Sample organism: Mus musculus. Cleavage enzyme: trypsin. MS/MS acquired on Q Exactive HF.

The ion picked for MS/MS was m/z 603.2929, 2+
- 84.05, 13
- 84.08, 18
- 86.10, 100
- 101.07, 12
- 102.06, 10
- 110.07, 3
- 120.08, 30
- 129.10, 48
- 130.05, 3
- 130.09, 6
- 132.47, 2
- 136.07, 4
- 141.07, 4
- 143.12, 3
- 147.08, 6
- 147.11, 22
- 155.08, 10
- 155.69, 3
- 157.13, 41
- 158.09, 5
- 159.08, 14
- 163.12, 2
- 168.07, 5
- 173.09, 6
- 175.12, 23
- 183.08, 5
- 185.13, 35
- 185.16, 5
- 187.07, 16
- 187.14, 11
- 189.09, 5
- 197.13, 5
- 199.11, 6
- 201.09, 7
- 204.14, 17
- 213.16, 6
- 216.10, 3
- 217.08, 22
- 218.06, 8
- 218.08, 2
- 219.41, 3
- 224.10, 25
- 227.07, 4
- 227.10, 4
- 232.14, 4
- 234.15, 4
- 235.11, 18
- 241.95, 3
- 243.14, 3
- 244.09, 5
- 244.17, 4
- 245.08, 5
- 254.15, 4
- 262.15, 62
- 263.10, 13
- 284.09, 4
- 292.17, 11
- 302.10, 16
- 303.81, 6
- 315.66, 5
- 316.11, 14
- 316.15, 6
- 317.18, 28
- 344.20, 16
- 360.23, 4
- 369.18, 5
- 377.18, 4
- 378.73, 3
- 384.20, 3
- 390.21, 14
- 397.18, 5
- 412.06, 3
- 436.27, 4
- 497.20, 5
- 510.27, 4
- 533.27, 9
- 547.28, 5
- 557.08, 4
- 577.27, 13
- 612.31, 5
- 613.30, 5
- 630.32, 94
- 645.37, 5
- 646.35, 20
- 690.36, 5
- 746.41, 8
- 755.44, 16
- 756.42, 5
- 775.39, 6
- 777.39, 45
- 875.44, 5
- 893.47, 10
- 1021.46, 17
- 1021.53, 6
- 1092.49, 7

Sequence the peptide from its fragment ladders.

Precursor (2+) at m/z 603.2929: neutral mass 1204.571 Da.

y series from the C-terminal end, starting value H2O + H+ (19.018):
y1 175.12: +156.10 = R
y2 262.15: +87.03 = S
y3 377.18: +115.03 = D
y ion 533.27: +156.09 = a gap that may be R, or G + V (this step gives no order)
y ion 630.32: +97.05 = P
y ion 777.39: +147.07 = F
y ion 1021.46: +244.07 = a gap that may be D + E, or M(+15.99) + P (this step gives no order)
y ion 1092.49: +71.03 = A
Interval from the last y ion to the full peptide (MH+): 113.09 = L/I

From these steps alone: LA[gap 244.07]FP[gap 156.09]DSR. L stands for leucine or isoleucine, which have the same mass.

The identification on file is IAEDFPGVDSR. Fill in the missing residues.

244.07 Da is ED, whose residues add up to 244.070.
156.09 Da is GV, whose residues add up to 156.090.
The peptide's calculated mass is 1204.572 Da.

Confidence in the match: 0.99
Matched peaks: 86.10 = imm(L/I) | 630.32 = y6+ | 262.15 = y2+ | 777.39 = y7+ | 157.13 = a2+ | 185.13 = b2+ | 120.08 = imm(F) | 175.12 = y1+ | 217.08 = int. ED-CO | 235.11 = int. DF-CO | 1021.46 = y9+ | 316.11 = int. AED | 84.05 = imm(E-H2O) | 263.10 = int. DF | 155.08 = int. PG | 102.06 = imm(E) | 533.27 = y5+ | 1092.49 = y10+ | 201.09 = int. AE | 173.09 = int. AE-CO | 369.18 = int. PGVD | 613.30 = y6-NH3+ | 158.09 = y1-NH3+ | 315.66 = y6++ | 183.08 = int. AE-H2O | 612.31 = y6-H2O+ | 245.08 = int. ED | 254.15 = int. PGV | 377.18 = y3+ | 227.07 = int. ED-H2O